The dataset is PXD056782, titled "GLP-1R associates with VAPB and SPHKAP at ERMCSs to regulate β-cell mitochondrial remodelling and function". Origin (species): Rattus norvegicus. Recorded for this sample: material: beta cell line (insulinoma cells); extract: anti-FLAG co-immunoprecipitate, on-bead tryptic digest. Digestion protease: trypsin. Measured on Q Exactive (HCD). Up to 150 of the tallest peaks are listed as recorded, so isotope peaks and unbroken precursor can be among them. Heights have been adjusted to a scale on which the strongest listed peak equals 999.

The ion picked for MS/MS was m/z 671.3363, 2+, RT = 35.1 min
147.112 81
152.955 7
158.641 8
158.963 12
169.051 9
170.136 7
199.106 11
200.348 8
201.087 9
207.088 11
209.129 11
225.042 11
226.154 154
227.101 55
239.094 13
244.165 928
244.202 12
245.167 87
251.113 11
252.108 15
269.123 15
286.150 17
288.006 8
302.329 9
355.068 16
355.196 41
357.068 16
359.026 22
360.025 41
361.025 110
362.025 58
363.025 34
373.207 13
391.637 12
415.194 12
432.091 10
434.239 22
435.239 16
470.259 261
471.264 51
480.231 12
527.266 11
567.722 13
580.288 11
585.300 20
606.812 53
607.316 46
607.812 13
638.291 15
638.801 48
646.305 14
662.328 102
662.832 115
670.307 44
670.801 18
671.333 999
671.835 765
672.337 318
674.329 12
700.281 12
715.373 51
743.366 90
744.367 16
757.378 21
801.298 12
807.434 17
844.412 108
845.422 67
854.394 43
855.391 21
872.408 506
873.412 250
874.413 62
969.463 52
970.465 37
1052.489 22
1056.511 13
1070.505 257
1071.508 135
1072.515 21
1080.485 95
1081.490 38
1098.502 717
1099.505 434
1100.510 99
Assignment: EREAVSAEPEPK (99%)
PTMs: none
Chemical formula: C56H92N16O22
Monoisotopic mass: 1340.6572 Da
Precursor mass error: +0.6 ppm
Bonds covered: 9 of 11
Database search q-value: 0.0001
Species: Rattus norvegicus
Neutral mass: 1340.658 Da
Residues whose order the peaks leave open: A4-V5, S6-A7
Annotation: 671.333 is prec(2+), 244.165 is y2, 671.835 is prec(2+) M+1, 1098.502 is b10, 872.408 is b8, 1099.505 is b10 M+1, 672.337 is prec(2+) M+2, 470.259 is y4, 1070.505 is a10, 873.412 is b8 M+1, 226.154 is y2-H2O, 1071.508 is a10 M+1, 662.832 is prec-H2O(2+) M+1, 844.412 is a8, 662.328 is prec-H2O(2+), 1100.510 is b10 M+2, 1080.485 is b10-H2O, 743.366 is b7, 245.167 is y2 M+1, 147.112 is y1, 845.422 is a8 M+1, 874.413 is b8 M+2, 227.101 is internal EP, 606.812 is y11(2+), 969.463 is b9, 715.373 is a7, 471.264 is y4 M+1, 607.316 is y11(2+) M+1, 854.394 is b8-H2O, 355.196 is y3-H2O, 1081.490 is b10-H2O M+1, 970.465 is b9 M+1, 855.391 is b8-H2O M+1, 1072.515 is a10 M+2, 757.378 is y7, 585.300 is b5, 286.150 is b2, 744.367 is b7 M+1, 269.123 is b2-NH3, 1056.511 is y10, 373.207 is y3, 415.194 is b3, 199.106 is internal EP-CO, 201.087 is internal EA